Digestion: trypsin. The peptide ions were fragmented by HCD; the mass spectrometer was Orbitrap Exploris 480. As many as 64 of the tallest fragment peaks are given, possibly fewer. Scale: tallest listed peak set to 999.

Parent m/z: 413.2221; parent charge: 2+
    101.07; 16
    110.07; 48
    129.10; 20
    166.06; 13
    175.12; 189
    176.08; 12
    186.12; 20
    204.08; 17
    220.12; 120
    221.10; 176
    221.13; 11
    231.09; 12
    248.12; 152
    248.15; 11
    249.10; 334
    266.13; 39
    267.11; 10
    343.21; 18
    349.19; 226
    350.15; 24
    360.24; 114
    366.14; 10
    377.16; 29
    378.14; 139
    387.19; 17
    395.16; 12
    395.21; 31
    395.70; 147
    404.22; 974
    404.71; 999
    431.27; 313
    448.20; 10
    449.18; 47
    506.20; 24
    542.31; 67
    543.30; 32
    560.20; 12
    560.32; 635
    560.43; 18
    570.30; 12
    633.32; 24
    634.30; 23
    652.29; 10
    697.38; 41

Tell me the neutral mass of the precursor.
Using (m/z − 1.00728) × 2, the mass is 824.430 Da.

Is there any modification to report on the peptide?
No, nothing to report.

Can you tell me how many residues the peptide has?
7 residues long.

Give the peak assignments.
175.12 = y1 +R | 360.24 = y3 +GK | 431.27 = y4 +A | 560.32 = y5 +E | 697.38 = y6 +H | 349.19 = y6^2+ | 266.13 = b2 +QH | 343.21 = y3-NH3 | 542.31 = y5-H2O | 248.12 = b2-H2O | 249.10 = b2-NH3 | 377.16 = b3-H2O | 378.14 = b3-NH3 | 448.20 = b4-H2O | 449.18 = b4-NH3 | 506.20 = b5-NH3 | 633.32 = b6-H2O | 634.30 = b6-NH3 | 101.07 = a1 | 404.22 = precursor-H2O^2+ | 404.71 = precursor-NH3^2+ | 186.12 = internal-GK | 267.11 = internal-HE | 110.07 = imm. H

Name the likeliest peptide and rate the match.
QHEAGKR
Estimated probability: 0.99

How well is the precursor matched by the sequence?
The calculated m/z comes out at 413.2199, for an error of +5.3 ppm.

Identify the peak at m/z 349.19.
m/z 349.19 is y6^2+: the last 6 residues (HEAGKR), charge 2+.

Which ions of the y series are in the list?
y1, y3, y4, y5 and y6.